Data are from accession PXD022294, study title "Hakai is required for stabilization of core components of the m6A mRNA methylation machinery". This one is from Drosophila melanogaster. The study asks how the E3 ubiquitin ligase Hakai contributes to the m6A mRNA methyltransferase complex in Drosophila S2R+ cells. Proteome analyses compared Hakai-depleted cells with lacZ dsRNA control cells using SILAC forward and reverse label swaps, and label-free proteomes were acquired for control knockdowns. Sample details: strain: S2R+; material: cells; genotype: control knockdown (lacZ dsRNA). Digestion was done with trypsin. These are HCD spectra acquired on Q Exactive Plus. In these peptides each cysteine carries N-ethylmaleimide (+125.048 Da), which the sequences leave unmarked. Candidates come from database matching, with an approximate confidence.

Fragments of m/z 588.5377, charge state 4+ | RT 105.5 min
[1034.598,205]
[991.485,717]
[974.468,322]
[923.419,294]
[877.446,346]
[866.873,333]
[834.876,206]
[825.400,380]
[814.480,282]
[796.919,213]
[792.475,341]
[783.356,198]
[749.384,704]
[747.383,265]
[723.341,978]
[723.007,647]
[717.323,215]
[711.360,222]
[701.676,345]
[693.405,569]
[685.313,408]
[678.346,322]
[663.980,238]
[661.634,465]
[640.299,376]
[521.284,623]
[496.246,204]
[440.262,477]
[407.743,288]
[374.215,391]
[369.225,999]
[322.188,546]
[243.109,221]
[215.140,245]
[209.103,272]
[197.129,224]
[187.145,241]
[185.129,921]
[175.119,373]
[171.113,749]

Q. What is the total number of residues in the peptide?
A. 19 amino acid residues.

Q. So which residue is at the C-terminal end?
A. Arginine, symbol R.

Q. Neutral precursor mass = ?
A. First m/z − 1.00728, then × 4: 2350.122 Da.

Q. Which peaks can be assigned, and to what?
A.
| m/z | ion |
|---|---|
| 175.119 | y1 |
| 185.129 | b2 |
| 322.188 | int(LAH) |
| 374.215 | y3 |
| 521.284 | y4 |
| 661.634 | y15 3+ |
| 685.313 | y16 3+ |
| 711.360 | y5 |
| 723.007 | y17 3+ |
| 723.341 | y17 3+ iso1 |
| 825.400 | y6 |
| 834.876 | y13-CH4SO 2+ |
| 866.873 | y13 2+ |
| 923.419 | y14 2+ |

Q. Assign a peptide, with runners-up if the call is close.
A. AILAHIYHHAM(+15.99)HDNW(+3.99)FQAR (prob. 85%)

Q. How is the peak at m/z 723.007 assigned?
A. m/z 723.007: y17 3+, the last 17 residues (LAHIYHHAMHDNWFQAR), charge 3+.